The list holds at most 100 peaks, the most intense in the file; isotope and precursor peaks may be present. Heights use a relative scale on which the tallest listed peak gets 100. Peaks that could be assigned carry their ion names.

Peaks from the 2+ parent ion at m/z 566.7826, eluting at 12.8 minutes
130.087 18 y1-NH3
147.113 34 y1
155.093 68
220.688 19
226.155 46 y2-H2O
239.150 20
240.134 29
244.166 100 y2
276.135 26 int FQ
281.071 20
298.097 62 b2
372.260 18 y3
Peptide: HC[+57.0215]STFQKPK
Est. probability: 0.99
Formula: C49H77N15O14S
Intensity explained: 66%
Bond coverage: 4 of 8
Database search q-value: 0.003
Taxon: Equus caballus
Order not fixed by the main ion series: H1-C2, S3-Q6

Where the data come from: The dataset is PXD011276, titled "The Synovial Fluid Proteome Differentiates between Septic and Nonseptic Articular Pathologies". This one is from Equus caballus. The study profiles the equine synovial fluid proteome to find protein markers that separate septic from non-septic joint disease, and osteoarthritis from osteochondrosis. Synovial fluid from clinically diagnosed horses and from healthy abattoir joints was compared by label-free quantitative proteomics. The runs here cover the healthy, osteoarthritis and osteochondrosis groups. The sample: material: synovial fluid; health: osteochondrosis; extract: ProteoMiner low-abundance protein enrichment, on-bead tryptic digest. Protease: trypsin. Acquisition was done on Q Exactive.